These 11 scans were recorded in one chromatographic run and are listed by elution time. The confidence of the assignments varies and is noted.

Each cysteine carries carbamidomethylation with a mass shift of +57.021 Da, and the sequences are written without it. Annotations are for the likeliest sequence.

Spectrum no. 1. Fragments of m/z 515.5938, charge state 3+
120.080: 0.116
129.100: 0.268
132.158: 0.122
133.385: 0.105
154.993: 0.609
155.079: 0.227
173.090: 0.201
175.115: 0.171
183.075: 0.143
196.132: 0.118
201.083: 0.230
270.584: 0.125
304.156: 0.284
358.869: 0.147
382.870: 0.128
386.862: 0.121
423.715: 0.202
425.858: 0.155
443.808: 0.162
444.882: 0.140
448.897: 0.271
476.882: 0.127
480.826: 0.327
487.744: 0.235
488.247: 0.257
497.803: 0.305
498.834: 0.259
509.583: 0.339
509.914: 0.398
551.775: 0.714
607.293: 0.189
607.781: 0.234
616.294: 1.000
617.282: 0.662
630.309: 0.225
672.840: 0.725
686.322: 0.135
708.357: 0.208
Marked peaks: {"a2": 173.090, "y1": 175.115, "b2-H2O": 183.075, "b2": 201.083, "y2": 304.156, "y6++": 423.715, "y7++": 487.744, "y7++ isotope": 488.247, "precursor-H2O+++": 509.583, "precursor-NH3+++": 509.914, "y8++": 551.775, "y9-H2O++": 607.293, "y9-NH3++": 607.781, "y9++": 616.294, "y10++": 672.840, "y11++": 708.357}
Peptide: EALEQQRKEEER
Chance of being right: 90%
Other possibilities: n/a
Mass error: +0.3 ppm | Precursor neutral mass: 1543.760 Da | Residues whose order the peaks leave open: R7-E10

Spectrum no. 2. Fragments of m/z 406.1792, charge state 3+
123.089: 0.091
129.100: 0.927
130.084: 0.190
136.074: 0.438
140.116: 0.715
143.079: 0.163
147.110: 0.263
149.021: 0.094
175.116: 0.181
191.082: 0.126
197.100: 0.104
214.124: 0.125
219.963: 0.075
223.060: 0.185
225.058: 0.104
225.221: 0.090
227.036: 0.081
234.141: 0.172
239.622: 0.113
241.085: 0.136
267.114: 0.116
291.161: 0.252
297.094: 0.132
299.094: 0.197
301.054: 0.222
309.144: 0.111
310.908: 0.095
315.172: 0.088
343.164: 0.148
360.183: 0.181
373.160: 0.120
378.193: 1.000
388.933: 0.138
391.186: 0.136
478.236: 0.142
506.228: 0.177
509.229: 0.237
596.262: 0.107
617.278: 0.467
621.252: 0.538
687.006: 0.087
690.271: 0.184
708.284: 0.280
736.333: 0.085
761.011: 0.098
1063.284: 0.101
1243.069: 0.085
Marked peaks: {"y1-H2O": 129.100, "y1-NH3": 130.084, "imm(Y)": 136.074, "y1": 147.110, "b2-NH3": 197.100, "b2": 214.124, "y2": 234.141, "y3": 291.161, "a3": 315.172, "b3": 343.164, "y4-H2O": 360.183, "y4": 378.193, "a4": 478.236, "b4": 506.228, "y5": 509.229, "y6": 596.262, "b5": 621.252, "b6-H2O": 690.271, "b6": 708.284}
Peptide: GREYDSMSGSK
Chance of being right: 99%
Other possibilities: n/a
Mass error: -2.7 ppm | Precursor neutral mass: 1215.516 Da | Residues whose order the peaks leave open: G1-R2

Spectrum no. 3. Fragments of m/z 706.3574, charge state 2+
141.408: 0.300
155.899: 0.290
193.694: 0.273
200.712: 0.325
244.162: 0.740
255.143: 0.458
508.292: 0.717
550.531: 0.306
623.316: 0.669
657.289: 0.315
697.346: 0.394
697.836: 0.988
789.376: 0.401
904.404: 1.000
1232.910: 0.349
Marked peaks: {"y2-NH3": 255.143, "y4": 508.292, "y5": 623.316, "precursor-H2O++": 697.346, "precursor-NH3++": 697.836, "b7": 789.376, "b8": 904.404}
Peptide: RPYSAVDDVHPR
Chance of being right: 60%
Other possibilities: n/a
Precursor neutral mass: 1410.700 Da

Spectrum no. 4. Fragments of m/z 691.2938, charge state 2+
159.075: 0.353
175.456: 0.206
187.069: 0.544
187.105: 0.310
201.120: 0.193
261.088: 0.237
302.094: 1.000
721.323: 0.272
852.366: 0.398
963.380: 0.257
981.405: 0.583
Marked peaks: {"a2": 159.075, "b2": 187.069, "internal EM": 261.088, "b3": 302.094, "y7": 721.323, "y8": 852.366, "y9": 981.405}
Peptide: DADVEMVDADSSK
Chance of being right: 90%
Other possibilities: n/a
Mass error: +1.1 ppm | Precursor neutral mass: 1380.573 Da | Residues whose order the peaks leave open: D1-A2, V7-K13

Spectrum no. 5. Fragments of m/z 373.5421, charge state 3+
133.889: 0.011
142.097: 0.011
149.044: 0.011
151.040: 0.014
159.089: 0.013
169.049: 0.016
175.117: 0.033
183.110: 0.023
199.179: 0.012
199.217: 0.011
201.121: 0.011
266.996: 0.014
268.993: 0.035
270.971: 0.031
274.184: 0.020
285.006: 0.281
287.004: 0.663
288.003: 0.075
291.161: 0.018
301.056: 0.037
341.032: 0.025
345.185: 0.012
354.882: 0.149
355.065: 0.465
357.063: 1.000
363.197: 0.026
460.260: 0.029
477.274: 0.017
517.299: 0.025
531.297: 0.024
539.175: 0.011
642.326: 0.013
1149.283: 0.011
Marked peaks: {"imm(W)": 159.089, "y1": 175.117, "b2-NH3": 183.110, "y2": 274.184, "b3-H2O": 345.185, "b3": 363.197, "y3": 460.260, "y4": 531.297}
Peptide: KAYPQAWVR
Chance of being right: 90%
Other possibilities: n/a
Mass error: +1.1 ppm | Precursor neutral mass: 1117.604 Da | Residues whose order the peaks leave open: K1-Y3, P4-Q5

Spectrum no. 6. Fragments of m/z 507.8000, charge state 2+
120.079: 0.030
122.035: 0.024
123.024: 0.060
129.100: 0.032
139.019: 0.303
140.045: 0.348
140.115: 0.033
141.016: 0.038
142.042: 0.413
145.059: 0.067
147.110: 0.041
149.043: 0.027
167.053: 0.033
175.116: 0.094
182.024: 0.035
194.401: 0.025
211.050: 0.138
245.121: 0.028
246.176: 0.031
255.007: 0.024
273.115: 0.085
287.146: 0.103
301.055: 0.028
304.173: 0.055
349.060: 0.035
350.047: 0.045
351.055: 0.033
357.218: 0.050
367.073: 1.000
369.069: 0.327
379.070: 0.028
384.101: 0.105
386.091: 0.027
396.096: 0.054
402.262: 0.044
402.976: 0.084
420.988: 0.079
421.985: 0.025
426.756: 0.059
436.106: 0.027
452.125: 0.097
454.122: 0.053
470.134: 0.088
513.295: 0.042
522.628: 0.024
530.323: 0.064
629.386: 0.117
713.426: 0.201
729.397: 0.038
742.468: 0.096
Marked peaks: {"y1-H2O": 129.100, "b2": 145.059, "y1": 147.110, "a3": 245.121, "y2": 246.176, "b3": 273.115, "y4": 402.262, "y5-NH3": 513.295, "y5": 530.323, "y6": 629.386, "y7": 742.468}
Peptide: SGQLVQGVVK
Chance of being right: 90%
Other possibilities: n/a
Mass error: -1.5 ppm | Precursor neutral mass: 1013.585 Da | Residues whose order the peaks leave open: S1-G2, G7-V8

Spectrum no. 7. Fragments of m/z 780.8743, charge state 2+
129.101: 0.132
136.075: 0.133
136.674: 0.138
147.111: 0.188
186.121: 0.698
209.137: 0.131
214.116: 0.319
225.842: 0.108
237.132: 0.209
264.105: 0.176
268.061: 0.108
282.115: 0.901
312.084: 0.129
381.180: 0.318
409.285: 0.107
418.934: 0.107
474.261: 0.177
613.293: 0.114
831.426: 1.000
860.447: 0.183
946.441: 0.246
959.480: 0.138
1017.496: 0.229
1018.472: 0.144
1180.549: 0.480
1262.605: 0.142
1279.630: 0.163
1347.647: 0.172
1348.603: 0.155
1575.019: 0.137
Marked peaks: {"imm(Y)": 136.075, "internal HV-CO": 209.137, "internal HV": 237.132, "b3-H2O": 264.105, "b3": 282.115, "b4": 381.180, "y7": 831.426, "y8": 946.441, "y9": 1017.496, "y10": 1180.549, "y11-NH3": 1262.605, "y11": 1279.630}
Peptide: SGHVYADPVFPSER
Chance of being right: 90%
Other possibilities: n/a
Mass error: -1.8 ppm | Precursor neutral mass: 1559.734 Da | Residues whose order the peaks leave open: S1-H3, P8-R14

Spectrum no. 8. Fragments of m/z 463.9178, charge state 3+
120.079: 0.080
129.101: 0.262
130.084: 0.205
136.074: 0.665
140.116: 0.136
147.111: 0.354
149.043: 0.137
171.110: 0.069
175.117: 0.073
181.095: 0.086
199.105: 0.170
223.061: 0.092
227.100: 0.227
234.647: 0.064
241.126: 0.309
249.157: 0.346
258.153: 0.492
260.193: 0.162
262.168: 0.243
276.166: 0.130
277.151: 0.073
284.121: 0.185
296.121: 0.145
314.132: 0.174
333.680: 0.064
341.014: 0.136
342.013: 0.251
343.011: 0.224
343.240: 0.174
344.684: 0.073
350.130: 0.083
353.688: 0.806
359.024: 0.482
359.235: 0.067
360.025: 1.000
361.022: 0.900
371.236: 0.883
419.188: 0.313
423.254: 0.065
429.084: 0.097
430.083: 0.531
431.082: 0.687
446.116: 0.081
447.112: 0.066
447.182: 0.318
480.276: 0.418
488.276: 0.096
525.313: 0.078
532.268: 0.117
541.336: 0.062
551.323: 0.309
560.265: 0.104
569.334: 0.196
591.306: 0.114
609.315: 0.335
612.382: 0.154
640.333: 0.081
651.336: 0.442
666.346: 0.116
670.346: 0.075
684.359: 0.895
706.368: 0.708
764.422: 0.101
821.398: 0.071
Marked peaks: {"y1-H2O": 129.101, "y1-NH3": 130.084, "imm(Y)": 136.074, "y1": 147.111, "internal PT-CO": 171.110, "internal PT-H2O": 181.095, "internal PT": 199.105, "internal PE": 227.100, "b4++": 234.647, "b2-NH3": 241.126, "internal YI-CO": 249.157, "b2": 258.153, "y2": 260.193, "b5-H2O++": 276.166, "internal YI": 277.151, "internal PEG": 284.121, "internal PTD-H2O": 296.121, "internal PTD": 314.132, "b6-H2O++": 333.680, "a3": 343.240, "y6-H2O++": 344.684, "internal EGY": 350.130, "y6++": 353.688, "b3": 371.236, "y3": 423.254, "internal PEGY": 447.182, "y4": 480.276, "a5": 541.336, "b5-H2O": 551.323, "internal PEGYI": 560.265, "b5": 569.334, "y5-H2O": 591.306, "y5": 609.315, "b6-H2O": 666.346, "b6": 684.359, "y6": 706.368, "y7": 821.398}
Peptide: TRIPTDPEGYIK
Chance of being right: 99%
Other possibilities: n/a
Mass error: +1.1 ppm | Precursor neutral mass: 1388.732 Da | Residues whose order the peaks leave open: T1-R2

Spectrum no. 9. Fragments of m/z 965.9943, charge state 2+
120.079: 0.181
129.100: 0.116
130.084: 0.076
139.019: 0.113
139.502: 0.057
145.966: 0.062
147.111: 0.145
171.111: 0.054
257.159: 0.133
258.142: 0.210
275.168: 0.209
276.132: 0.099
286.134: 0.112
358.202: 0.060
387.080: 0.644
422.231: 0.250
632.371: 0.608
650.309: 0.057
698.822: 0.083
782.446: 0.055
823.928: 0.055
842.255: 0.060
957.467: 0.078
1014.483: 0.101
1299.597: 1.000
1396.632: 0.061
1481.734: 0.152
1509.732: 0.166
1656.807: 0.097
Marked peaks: {"imm(F)": 120.079, "y1-H2O": 129.100, "y1-NH3": 130.084, "y1": 147.111, "b2": 171.111, "y2-H2O": 257.159, "a3": 258.142, "y2": 275.168, "internal FQ": 276.132, "b3": 286.134, "y3": 422.231, "y5": 632.371, "b12++": 650.309, "b13++": 698.822, "b7": 782.446, "precursor-NH3++": 957.467, "b12": 1299.597, "b13": 1396.632, "a14": 1481.734, "b14": 1509.732, "b15": 1656.807}
Peptide: VADINLRGESEDPLFQK
Chance of being right: 90%
Other possibilities: n/a
Mass error: -2.9 ppm | Precursor neutral mass: 1929.974 Da | Residues whose order the peaks leave open: V1-A2, I4-R7, G8-D12

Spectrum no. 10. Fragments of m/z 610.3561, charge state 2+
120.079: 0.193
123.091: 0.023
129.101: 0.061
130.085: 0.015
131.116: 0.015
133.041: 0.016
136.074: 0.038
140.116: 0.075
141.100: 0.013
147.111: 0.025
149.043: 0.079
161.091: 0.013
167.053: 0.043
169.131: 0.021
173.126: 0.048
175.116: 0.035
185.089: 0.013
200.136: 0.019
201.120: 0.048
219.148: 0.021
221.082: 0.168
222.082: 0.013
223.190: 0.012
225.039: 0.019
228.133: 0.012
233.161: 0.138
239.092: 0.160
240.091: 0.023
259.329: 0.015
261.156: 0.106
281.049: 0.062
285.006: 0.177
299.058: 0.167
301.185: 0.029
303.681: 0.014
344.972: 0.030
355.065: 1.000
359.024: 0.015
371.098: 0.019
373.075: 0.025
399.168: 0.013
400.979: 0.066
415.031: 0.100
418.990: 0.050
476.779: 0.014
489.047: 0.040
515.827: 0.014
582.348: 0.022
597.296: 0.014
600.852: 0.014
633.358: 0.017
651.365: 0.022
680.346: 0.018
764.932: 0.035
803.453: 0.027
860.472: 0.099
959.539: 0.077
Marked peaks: {"imm(F)": 120.079, "y1-H2O": 129.101, "y1-NH3": 130.085, "y1": 147.111, "a2": 233.161, "b2": 261.156, "y6": 633.358, "y8": 803.453, "y9": 860.472, "y10": 959.539}
Peptide: IFVGGLSANLTK
Chance of being right: 90%
Other possibilities: n/a
Mass error: +0.3 ppm | Precursor neutral mass: 1218.698 Da | Residues whose order the peaks leave open: I1-F2, G5-L6, S7-T11

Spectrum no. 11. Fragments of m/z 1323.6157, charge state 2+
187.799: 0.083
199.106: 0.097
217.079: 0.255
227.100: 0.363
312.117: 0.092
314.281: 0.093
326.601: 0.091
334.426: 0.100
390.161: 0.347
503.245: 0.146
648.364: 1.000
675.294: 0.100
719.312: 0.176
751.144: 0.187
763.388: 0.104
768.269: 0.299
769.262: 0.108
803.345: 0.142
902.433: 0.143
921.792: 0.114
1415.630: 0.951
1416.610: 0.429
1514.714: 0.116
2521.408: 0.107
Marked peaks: {"internal PE-CO": 199.106, "b2": 217.079, "internal PE": 227.100, "internal PEY": 390.161, "internal IPEY": 503.245, "y6": 648.364, "b6": 719.312, "y7": 763.388, "y13": 1415.630}
Peptide: SEIPEYLNGEVPGDYGYDPFGLSK
Chance of being right: 90%
Other possibilities: n/a
Mass error: -0.2 ppm | Precursor neutral mass: 2645.217 Da | Residues whose order the peaks leave open: S1-E2, I3-Y6, L7-V11, P12-Y17, P19-K24

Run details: The study identifies Nicotiana benthamiana proteins that bind RNA fragments or signal sequences involved in selective small-RNA accumulation. RNA baits were used to trap interacting proteins, which were then identified by LC-MS/MS. Recorded for this sample: organism: Nicotiana benthamiana. Digestion enzyme: trypsin. Fragmentation was carried out by HCD, with Orbitrap Exploris 480 as the instrument.